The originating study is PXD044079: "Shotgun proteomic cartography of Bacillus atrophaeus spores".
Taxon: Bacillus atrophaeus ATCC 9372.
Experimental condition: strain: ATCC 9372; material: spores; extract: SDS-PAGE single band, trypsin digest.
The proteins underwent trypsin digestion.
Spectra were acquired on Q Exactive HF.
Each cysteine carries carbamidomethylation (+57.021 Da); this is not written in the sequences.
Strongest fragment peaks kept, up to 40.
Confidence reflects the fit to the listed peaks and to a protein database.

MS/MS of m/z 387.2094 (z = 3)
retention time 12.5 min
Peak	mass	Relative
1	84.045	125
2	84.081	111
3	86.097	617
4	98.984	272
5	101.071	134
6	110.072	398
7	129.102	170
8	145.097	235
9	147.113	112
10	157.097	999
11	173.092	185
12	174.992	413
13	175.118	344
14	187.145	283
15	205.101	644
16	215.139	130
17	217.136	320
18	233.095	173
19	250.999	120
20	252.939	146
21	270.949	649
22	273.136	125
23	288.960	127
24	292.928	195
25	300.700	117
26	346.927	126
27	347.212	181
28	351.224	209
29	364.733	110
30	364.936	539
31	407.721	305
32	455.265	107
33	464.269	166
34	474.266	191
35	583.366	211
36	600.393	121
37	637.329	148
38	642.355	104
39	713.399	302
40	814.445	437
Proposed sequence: TMITAEHTKK
Match probability: 99%
Lower-ranked matches: none
Monoisotopic mass: 1158.6067 Da
Precursor mass error: -0.3 ppm
Cleavages seen: 5 of 9
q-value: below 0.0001
Protein match: 8-amino-7-ketopelargonate synthase (BATR1942_06300, A0ABM5LWI7)
Residues: 363-372
Order not shown by the fragments: T1-M2, E6-K9
Fragment annotation: 205.101 is a2, 86.097 is Imm-L/I, 814.445 is y7, 110.072 is Imm-H, 407.721 is y7++, 713.399 is y6, 233.095 is b2, 129.102 is y1-H2O, 464.269 is y8++, 84.045 is Imm-E-H2O, 147.113 is y1, 84.081 is Imm-K-NH3, 455.265 is y8-H2O++, 642.355 is y5